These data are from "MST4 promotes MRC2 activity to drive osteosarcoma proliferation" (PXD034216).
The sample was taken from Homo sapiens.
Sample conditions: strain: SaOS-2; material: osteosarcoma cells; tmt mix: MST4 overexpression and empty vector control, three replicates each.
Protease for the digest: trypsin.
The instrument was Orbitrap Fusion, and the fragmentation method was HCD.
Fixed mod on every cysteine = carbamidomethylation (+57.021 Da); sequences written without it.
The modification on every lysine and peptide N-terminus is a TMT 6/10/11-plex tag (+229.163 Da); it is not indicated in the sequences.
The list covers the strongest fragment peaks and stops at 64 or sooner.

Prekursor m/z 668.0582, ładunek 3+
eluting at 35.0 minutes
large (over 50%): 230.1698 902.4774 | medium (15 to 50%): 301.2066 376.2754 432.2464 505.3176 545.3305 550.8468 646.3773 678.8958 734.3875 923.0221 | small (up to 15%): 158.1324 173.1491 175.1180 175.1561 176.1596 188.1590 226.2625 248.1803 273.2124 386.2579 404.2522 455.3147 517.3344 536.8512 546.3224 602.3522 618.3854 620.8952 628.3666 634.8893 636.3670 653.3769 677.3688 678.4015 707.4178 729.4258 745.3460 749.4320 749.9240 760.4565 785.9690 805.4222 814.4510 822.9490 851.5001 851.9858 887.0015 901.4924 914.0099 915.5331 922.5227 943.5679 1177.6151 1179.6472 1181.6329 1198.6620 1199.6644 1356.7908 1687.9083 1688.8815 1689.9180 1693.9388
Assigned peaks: 376.2754 = y1, 505.3176 = y2, 677.3688 = y4, 734.3875 = y5, 805.4222 = y6, 902.4774 = y7, 1356.7908 = y9, 678.8958 = y9++, 729.4258 = y10++, 785.9690 = y11++, 301.2066 = b1, 432.2464 = b2, 545.3305 = b3, 646.3773 = b4, 550.8468 = b6++, 634.8893 = b8++, 749.4320 = b11++, 628.3666 = b4-H2O, 273.2124 = a1, 404.2522 = a2, 517.3344 = a3, 618.3854 = a4, 455.3147 = int. PK, 230.1698 = tag ion
What it could be:
1. AMLTPKPAGGDEK, 0.99
Modified residues: only the fixed ones
Theoretical neutral mass: 2001.1537 Da
Precursor error: -0.5 ppm
Bond coverage: 10 of 12
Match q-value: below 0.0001
Precursor neutral mass: 2001.153 Da
Residues the ladder does not order: P5-K6, G10-D11